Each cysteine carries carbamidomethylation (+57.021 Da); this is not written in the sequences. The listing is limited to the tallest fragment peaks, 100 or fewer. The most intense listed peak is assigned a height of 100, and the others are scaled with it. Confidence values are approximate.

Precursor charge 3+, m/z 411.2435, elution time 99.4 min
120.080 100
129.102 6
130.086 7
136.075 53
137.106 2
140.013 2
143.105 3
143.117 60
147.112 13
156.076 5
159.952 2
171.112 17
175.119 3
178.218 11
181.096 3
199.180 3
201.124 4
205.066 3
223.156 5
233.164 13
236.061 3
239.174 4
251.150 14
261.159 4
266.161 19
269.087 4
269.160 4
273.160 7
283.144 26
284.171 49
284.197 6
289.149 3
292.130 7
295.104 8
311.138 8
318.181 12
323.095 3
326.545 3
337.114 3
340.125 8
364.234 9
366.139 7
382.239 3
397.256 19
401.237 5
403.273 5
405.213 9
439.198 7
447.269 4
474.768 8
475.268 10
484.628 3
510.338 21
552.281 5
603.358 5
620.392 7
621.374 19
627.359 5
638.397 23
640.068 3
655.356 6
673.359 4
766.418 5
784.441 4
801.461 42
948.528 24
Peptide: LGLFYQLLHK (prob. 99%)
Share of listed intensity explained: 81%
Backbone bonds with an ion: 8 of 9
From protein: 2-hydroxyacyl-CoA lyase 2 (ILVBL, A1L0T0)
Organism: Homo sapiens
Precursor neutral mass: 1230.709 Da
Peaks accounted for:
120.080,Imm-F
129.102,y1-18
130.086,y1-17
136.075,Imm-Y
143.117,a2
147.112,y1
171.112,b2
223.156,int LH-28
233.164,int LF-28
251.150,int LH
261.159,int LF
266.161,y2-18
283.144,int FY-28
284.171,y2
284.197,b3
292.130,int YQ
311.138,int FY
318.181,int GLF
364.234,int LLH
397.256,y3
401.237,y6^2
405.213,int YQL
439.198,int FYQ
474.768,y7^2
475.268,y7^2 13C
510.338,y4
552.281,int LFYQ
621.374,y5-17
638.397,y5
784.441,y6-17
801.461,y6
948.528,y7

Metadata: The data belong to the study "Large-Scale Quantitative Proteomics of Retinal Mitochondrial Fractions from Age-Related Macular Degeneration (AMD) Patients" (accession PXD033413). Sample origin: Homo sapiens. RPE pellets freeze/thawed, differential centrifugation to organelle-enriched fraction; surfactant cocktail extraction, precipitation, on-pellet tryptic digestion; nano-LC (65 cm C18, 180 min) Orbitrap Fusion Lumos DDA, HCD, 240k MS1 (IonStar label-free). Experimental condition: material: retinal pigment epithelium, organelle-enriched fraction; clinical group: early AMD (Minnesota Grading System stage 2). Enzyme used for proteolysis: trypsin. Which instrument? Orbitrap Fusion Lumos.